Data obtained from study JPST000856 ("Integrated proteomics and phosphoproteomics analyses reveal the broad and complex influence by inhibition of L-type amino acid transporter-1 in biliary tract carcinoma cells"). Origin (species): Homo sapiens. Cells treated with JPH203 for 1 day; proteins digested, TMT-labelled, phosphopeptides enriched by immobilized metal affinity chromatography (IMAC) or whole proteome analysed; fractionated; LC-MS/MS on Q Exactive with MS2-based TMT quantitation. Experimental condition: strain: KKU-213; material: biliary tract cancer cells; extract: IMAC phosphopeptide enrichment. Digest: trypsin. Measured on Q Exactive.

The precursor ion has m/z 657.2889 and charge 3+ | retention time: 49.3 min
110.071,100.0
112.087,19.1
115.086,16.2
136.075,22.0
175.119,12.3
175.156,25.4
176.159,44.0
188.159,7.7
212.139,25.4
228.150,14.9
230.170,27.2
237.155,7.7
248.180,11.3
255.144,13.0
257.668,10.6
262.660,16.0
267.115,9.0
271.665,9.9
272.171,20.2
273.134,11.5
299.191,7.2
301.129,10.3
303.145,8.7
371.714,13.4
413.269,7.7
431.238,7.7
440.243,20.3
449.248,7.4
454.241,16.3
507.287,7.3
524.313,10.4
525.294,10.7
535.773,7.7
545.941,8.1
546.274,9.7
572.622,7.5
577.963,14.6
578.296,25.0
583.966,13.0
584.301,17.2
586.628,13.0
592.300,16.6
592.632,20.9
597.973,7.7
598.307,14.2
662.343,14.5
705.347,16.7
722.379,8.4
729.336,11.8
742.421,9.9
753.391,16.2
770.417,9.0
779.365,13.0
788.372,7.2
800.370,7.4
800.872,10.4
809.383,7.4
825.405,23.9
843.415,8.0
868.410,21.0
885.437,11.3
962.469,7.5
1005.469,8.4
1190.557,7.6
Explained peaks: 175.119 (y1 +R) | 272.171 (y2 +P) | 722.379 (y5 +MYR) | 885.437 (y6 +Y) | 255.144 (y2-NH3) | 705.347 (y5-NH3) | 868.410 (y6-NH3) | 1005.469 (y7-NH3) | 228.150 (b2-H3PO4++) | 800.872 (b10-H3PO4++) | 110.071 (imm H) | 112.087 (imm R-NH3) | 136.075 (imm Y) | 230.170 (whole tag)
Leading candidate: (+229.16)-S(+79.97)RS(+79.97)PMHYMYRPR
Estimated probability: 70%
Also possible: (+229.16)-S(+79.97)RSPMHY(+79.97)MYRPR (confidence 10%); (+229.16)-SRS(+79.97)PMHY(+79.97)MYRPR (confidence 5%)
Protein: Zinc finger protein 638 (ZNF638, Q14966)
Protein positions: 508-519
Neutral mass: 1968.845 Da